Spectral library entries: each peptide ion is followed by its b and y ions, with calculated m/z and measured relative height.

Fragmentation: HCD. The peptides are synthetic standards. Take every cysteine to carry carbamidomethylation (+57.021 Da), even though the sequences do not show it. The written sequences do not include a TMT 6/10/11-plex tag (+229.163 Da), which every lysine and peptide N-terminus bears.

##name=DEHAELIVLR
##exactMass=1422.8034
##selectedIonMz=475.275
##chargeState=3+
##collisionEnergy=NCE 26
m/e	Height	Annotation
175.119	0.160	y1
288.203	0.070	y2
306.153	1.000	b3^2
341.672	0.440	b4^2
345.197	0.270	b1
387.271	0.230	y3
406.193	0.790	b5^2
462.735	0.370	b6^2
474.240	0.340	b2
475.793	0.350	y8^2
500.355	0.420	y4
519.277	0.080	b7^2
540.314	0.080	y9^2
568.811	0.030	b8^2
611.299	0.220	b3
613.440	0.430	y5
682.336	0.040	b4
742.482	0.430	y6
811.378	0.030	b5
813.519	0.260	y7
924.462	0.020	b6
//

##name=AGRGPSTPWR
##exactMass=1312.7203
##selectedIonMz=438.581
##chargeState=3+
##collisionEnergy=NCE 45
m/e	Height	Annotation
175.119	1.000	y1
229.629	0.040	y3^2
257.669	0.110	b3^2
286.179	0.110	b4^2
301.207	0.220	b1
334.706	0.020	b5^2
358.229	0.200	b2
361.198	0.140	y2
378.222	0.100	b6^2
428.746	0.060	b7^2
458.251	0.300	y3
559.299	0.080	y4
646.331	0.180	y5
743.383	0.080	y6
800.405	0.130	y7
//

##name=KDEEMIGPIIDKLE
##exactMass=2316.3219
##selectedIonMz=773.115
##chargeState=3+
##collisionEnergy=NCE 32
m/e	Height	Annotation
148.060	0.010	y1
261.145	0.020	y2
294.218	0.020	b1^2
351.731	0.400	b2^2
416.252	0.150	b3^2
423.760	0.010	y5^2
480.774	0.460	b4^2
528.829	0.180	y7^2
546.294	1.000	b5^2
557.339	0.070	y8^2
587.428	0.010	b1
602.836	0.870	b6^2
613.882	0.020	y9^2
618.402	0.340	y3
631.347	0.750	b7^2
679.873	0.120	b8^2
702.455	0.040	b2
733.429	0.360	y4
736.415	0.290	b9^2
792.957	0.100	b10^2
831.498	0.010	b3
846.513	0.330	y5
850.471	0.150	b11^2
959.597	0.070	y6
960.540	0.070	b4
1056.650	0.250	y7
1091.581	0.130	b5
1113.672	0.410	y8
1204.665	0.120	b6
1226.756	0.060	y9
1261.686	0.120	b7
1357.796	0.020	y10
//

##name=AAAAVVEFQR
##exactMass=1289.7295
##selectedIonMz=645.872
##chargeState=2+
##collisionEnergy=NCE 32
m/e	Height	Annotation
175.119	0.600	y1
301.207	0.500	b1
372.244	0.400	b2
443.282	0.300	b3
450.246	0.600	y3
514.319	0.600	b4
613.387	1.000	b5
678.357	0.200	y5
712.456	0.600	b6
777.425	0.200	y6
841.498	0.900	b7
848.462	0.300	y7
919.500	0.400	y8
988.567	0.200	b8
990.537	0.600	y9
1116.625	0.200	b9
//

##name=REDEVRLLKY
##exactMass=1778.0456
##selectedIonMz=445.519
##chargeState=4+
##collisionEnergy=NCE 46
m/e	Height	Annotation
182.081	0.090	y1
193.639	0.130	b1^2
258.161	0.100	b2^2
315.674	1.000	b3^2
338.856	0.100	b6^3
380.195	0.400	b4^2
386.271	0.150	b1
429.730	0.110	b5^2
507.780	0.050	b6^2
510.842	0.080	y6^2
515.314	0.060	b2
539.339	0.380	y2
575.363	0.060	y7^2
620.864	0.060	b8^2
630.341	0.170	b3
652.423	0.110	y3
759.383	0.110	b4
765.507	0.090	y4
858.452	0.120	b5
//

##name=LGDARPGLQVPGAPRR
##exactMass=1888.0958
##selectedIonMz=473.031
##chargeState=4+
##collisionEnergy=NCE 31
m/e	Height	Annotation
175.119	0.042	y1
214.640	0.014	y3^2
327.196	0.155	y6^2
343.254	0.014	b1
371.724	0.070	b5^2
383.228	0.042	y11^3
428.273	0.028	y3
448.761	0.028	b7^2
458.941	1.000	y13^3
497.283	0.028	y14^3
505.303	0.085	b8^2
515.303	0.535	b3
525.812	0.028	y10^2
556.331	0.028	y5
569.333	0.155	b9^2
572.335	0.014	b15^3
574.338	0.169	y11^2
586.340	0.014	b4
618.867	0.056	b10^2
653.384	0.127	y6
695.904	0.028	b12^2
//

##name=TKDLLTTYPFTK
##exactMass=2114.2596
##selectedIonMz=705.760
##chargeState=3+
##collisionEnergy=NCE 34
m/e	Height	Annotation
344.742	0.010	b2^2
361.226	0.330	y4^2
376.276	0.140	y1
402.255	0.590	b3^2
442.758	0.080	y5^2
458.797	0.220	b4^2
477.323	0.250	y2
515.339	0.350	b5^2
565.863	0.340	b6^2
616.387	0.640	b7^2
624.392	0.180	y3
697.918	0.410	b8^2
721.445	1.000	y4
803.503	0.030	b3
819.979	0.010	b10^2
884.508	0.090	y5
916.587	0.020	b4
985.556	0.050	y6
1029.671	0.030	b5
1086.603	0.040	y7
1130.719	0.020	b6
1231.766	0.020	b7
1312.771	0.020	y9
1394.830	0.020	b8
//

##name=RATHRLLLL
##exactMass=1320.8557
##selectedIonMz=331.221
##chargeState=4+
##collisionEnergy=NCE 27
m/e	Height	Annotation
132.102	0.210	y1
193.639	0.020	b1^2
245.186	0.030	y2
284.510	0.420	b5^3
312.871	0.170	y8^3
322.205	0.400	b6^3
348.211	0.020	b4^2
359.900	1.000	b7^3
397.594	0.350	b8^3
426.262	0.080	b5^2
482.804	0.080	b6^2
539.346	0.240	b7^2
//

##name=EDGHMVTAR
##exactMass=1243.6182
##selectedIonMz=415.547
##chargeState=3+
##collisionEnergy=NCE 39
m/e	Height	Annotation
175.119	0.370	y1
246.156	0.080	y2
334.664	0.300	b4^2
347.204	0.320	y3
357.689	0.060	y6^2
359.213	0.350	b1
386.200	0.030	y7^2
400.184	0.020	b5^2
443.714	0.020	y8^2
446.272	0.530	y4
474.240	0.430	b2
531.261	1.000	b3
577.313	0.460	y5
668.320	0.130	b4
771.393	0.020	y7
886.420	0.010	y8
//

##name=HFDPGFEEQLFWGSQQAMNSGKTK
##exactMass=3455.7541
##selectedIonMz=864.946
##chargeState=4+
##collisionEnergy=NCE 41
m/e	Height	Annotation
315.166	0.100	b3^2
363.692	0.030	b4^2
367.229	0.180	b1
376.276	0.190	y1
392.203	0.270	b5^2
446.305	0.050	y4^2
465.737	0.100	b6^2
477.323	0.090	y2
489.821	0.050	y5^2
514.298	0.120	b2
530.258	0.220	b7^2
546.843	0.080	y6^2
594.780	0.160	b8^2
612.363	0.120	y7^2
629.324	1.000	b3
647.881	0.140	y8^2
658.809	0.100	b9^2
711.911	0.100	y9^2
715.351	0.030	b10^2
726.377	0.020	b4
775.940	0.040	y10^2
783.399	0.280	b5
819.456	0.080	y11^2
834.581	0.020	y3
847.967	0.180	y12^2
891.603	0.060	y4
930.467	0.190	b6
941.006	0.100	y13^2
943.486	0.010	y21^3
978.635	0.080	y5
1014.540	0.050	y14^2
1059.510	0.110	b7
1092.678	0.080	y6
1188.552	0.110	b8
1223.718	0.070	y7
1294.755	0.070	y8
1316.611	0.070	b9
1422.814	0.020	y9
1429.695	0.020	b10
//

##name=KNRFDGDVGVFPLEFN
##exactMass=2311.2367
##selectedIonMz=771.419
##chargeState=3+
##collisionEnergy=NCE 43
m/e	Height	Annotation
133.061	0.280	y1
280.129	0.120	y2
294.218	0.020	b1^2
429.290	0.040	b3^2
502.824	0.040	b4^2
560.337	0.500	b5^2
587.428	0.030	b1
588.848	0.040	b6^2
619.309	0.020	y5
646.362	0.730	b7^2
695.896	0.100	b8^2
724.407	1.000	b9^2
773.941	0.500	b10^2
847.475	0.170	b11^2
896.001	0.020	b12^2
1119.667	0.040	b5
1291.716	0.060	b7
1447.806	0.040	b9
//

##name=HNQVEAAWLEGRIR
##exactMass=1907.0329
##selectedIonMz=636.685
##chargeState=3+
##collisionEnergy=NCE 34
m/e	Height	Annotation
175.119	1.000	y1
251.166	0.600	y4^2
305.169	1.000	b3^2
354.703	0.600	b4^2
367.229	0.400	b1
419.224	1.000	b5^2
454.743	1.000	b6^2
465.269	0.400	y7^2
490.262	0.200	b7^2
536.307	0.600	y9^2
583.301	0.200	b8^2
630.368	0.600	y5
743.452	0.400	y6
771.413	0.400	y13^2
810.926	0.400	b12^2
837.442	0.400	b5
867.468	0.400	b13^2
929.532	0.200	y7
979.516	0.400	b7
//